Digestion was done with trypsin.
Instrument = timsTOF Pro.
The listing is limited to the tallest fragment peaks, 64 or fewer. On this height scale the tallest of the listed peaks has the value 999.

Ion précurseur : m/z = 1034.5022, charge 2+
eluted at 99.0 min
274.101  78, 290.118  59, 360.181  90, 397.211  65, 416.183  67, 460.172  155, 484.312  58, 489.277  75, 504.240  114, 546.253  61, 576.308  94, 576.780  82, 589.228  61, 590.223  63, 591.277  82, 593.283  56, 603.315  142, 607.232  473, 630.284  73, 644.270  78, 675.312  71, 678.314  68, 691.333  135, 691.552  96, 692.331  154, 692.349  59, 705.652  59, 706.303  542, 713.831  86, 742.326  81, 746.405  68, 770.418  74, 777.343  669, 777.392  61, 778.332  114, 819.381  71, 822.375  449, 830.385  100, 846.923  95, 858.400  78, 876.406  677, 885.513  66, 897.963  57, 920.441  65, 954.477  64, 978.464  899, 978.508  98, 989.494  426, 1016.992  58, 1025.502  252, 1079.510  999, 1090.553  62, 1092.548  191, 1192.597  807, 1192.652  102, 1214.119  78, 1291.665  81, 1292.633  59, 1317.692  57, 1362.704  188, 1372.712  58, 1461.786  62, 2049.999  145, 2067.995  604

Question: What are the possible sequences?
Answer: {"DSAADFVAVLTGVMDSSGVAR": 0.99}

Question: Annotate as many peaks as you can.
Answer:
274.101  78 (b3), 290.118  59 (?), 360.181  90 (?), 397.211  65 (?), 416.183  67 (?), 460.172  155 (b5), 484.312  58 (?), 489.277  75 (y5), 504.240  114 (?), 546.253  61 (?), 576.308  94 (y6), 576.780  82 (?), 589.228  61 (b6-H2O), 590.223  63 (?), 591.277  82 (?), 593.283  56 (?), 603.315  142 (?), 607.232  473 (b6), 630.284  73 (?), 644.270  78 (?), 675.312  71 (?), 678.314  68 (?), 691.333  135 (y7), 691.552  96 (?), 692.331  154 (?), 692.349  59 (?), 705.652  59 (?), 706.303  542 (b7), 713.831  86 (?), 742.326  81 (?), 746.405  68 (?), 770.418  74 (?), 777.343  669 (b8), 777.392  61 (?), 778.332  114 (?), 819.381  71 (?), 822.375  449 (y8), 830.385  100 (?), 846.923  95 (?), 858.400  78 (b9-H2O), 876.406  677 (b9), 885.513  66 (?), 897.963  57 (y18(2+)), 920.441  65 (?), 954.477  64 (?), 978.464  899 (y10), 978.508  98 (?), 989.494  426 (b10), 1016.992  58 (?), 1025.502  252 (p-H2O(2+)), 1079.510  999 (y11), 1090.553  62 (b11), 1092.548  191 (?), 1192.597  807 (y12), 1192.652  102 (?), 1214.119  78 (?), 1291.665  81 (y13), 1292.633  59 (?), 1317.692  57 (?), 1362.704  188 (y14), 1372.712  58 (?), 1461.786  62 (y15), 2049.999  145 (?), 2067.995  604 (p)

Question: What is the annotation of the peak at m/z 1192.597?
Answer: Assignment for m/z 1192.597: y12, i.e. the last 12 residues (LTGVMDSSGVAR), charge 1+.